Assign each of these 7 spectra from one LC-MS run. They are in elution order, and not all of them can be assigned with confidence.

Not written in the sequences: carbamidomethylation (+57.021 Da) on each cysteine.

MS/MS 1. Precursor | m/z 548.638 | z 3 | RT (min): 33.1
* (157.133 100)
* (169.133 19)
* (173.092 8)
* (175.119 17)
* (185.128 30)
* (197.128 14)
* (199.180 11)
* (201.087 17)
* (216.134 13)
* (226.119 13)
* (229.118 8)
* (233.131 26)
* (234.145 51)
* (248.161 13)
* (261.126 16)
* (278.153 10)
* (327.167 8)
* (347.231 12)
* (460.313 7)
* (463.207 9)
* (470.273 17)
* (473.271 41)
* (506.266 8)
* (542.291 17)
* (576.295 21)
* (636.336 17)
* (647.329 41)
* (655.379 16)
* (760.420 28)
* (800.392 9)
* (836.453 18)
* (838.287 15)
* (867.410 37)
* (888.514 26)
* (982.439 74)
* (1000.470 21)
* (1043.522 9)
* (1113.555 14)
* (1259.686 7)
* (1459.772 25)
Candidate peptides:
1. ALAENSGVKANEILSK | 80%
2. something else | 20%
Precursor neutral mass: 1642.892 Da
Explained peaks: 157.133 [a2], 185.128 [b2], 216.134 [y2-H2O], 234.145 [y2], 347.231 [y3], 460.313 [y4], 1259.686 [y12], 1459.772 [y14]

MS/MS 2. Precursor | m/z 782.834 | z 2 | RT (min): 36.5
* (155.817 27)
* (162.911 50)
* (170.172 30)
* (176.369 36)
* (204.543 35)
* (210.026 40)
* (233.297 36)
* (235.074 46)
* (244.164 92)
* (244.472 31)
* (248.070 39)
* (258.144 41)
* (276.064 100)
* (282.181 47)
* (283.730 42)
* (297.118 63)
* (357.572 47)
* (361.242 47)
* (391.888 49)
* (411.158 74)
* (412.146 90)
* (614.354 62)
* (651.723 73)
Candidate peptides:
1. DCVDTAECPELQK | 60%
2. something else | 40%
Precursor neutral mass: 1563.653 Da
Explained peaks: 248.070 [a2], 258.144 [y2-NH3], 276.064 [b2], 614.354 [y5]

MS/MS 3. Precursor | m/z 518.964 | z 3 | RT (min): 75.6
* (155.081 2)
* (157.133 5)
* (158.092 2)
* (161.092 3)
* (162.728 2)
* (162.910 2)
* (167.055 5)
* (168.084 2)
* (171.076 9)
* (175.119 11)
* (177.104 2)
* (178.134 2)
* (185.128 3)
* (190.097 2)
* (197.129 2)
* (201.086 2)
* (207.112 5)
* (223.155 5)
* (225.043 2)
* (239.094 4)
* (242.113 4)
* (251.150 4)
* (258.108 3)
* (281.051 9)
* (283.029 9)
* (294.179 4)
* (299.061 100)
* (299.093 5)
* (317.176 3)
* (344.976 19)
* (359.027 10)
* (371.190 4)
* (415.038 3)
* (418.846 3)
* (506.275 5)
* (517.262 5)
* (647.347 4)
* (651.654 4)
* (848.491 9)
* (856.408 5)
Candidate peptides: no confident match
Precursor neutral mass: 1553.870 Da

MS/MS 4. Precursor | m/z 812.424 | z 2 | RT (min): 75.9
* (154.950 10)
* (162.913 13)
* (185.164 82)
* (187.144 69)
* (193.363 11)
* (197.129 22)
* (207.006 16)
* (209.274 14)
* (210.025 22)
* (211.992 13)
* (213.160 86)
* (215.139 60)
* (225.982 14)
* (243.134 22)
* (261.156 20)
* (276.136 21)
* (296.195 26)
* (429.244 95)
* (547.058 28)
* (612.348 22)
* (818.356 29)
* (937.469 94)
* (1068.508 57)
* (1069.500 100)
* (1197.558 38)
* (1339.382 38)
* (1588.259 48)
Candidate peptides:
1. VLTLEMYENLRDK | 90%
Molecular formula: C71H118N18O23S | Theoretical neutral mass: 1622.8338 Da | Precursor neutral mass: 1622.833 Da
Explained peaks: 185.164 [a2], 213.160 [b2], 296.195 [b3-H2O], 937.469 [y7], 1068.508 [y8], 1197.558 [y9]

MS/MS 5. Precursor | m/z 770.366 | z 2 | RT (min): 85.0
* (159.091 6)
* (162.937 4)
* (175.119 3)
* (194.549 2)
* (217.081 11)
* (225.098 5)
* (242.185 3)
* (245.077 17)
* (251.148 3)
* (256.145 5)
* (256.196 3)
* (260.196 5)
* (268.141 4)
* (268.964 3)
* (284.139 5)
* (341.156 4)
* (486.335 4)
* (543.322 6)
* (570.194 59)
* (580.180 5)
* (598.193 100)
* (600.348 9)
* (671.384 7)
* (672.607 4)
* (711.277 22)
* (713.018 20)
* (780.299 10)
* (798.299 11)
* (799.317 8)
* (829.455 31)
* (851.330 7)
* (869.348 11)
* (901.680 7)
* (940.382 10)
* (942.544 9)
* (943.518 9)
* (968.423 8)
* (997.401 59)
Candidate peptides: unidentified
Precursor neutral mass: 1538.717 Da

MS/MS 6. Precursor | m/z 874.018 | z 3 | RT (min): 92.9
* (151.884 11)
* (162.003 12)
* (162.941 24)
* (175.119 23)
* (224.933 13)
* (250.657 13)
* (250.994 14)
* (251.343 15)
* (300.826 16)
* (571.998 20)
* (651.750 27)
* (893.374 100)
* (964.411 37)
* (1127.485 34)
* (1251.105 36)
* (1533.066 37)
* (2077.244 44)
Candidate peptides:
1. GLCIDGECVCEESFAGEDCSLGR | 60%
2. something else | 40%
Precursor neutral mass: 2619.032 Da
Explained peaks: 175.119 [y1], 893.374 [y8], 964.411 [y9]

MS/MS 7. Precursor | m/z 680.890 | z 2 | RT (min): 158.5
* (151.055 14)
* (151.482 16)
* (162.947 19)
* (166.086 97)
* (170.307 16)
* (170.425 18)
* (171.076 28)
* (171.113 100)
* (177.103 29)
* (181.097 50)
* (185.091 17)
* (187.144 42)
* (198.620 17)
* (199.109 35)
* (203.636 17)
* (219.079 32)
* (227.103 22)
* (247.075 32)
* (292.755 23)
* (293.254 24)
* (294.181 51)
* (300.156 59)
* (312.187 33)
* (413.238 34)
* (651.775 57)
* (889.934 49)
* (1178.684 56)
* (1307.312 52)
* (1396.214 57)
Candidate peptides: unidentified
Precursor neutral mass: 1359.765 Da

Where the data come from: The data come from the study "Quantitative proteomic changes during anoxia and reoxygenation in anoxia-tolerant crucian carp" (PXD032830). The study asks how the proteome of the anoxia-tolerant crucian carp responds to anoxia and reoxygenation. Brain, heart and liver from fish kept in normoxia, five days of anoxia, or five days of anoxia plus one day of reoxygenation (six fish per group) were analysed by label-free proteomics. Recorded for this sample: organism: Carassius carassius. The proteins underwent trypsin digestion. Data were collected on Q Exactive.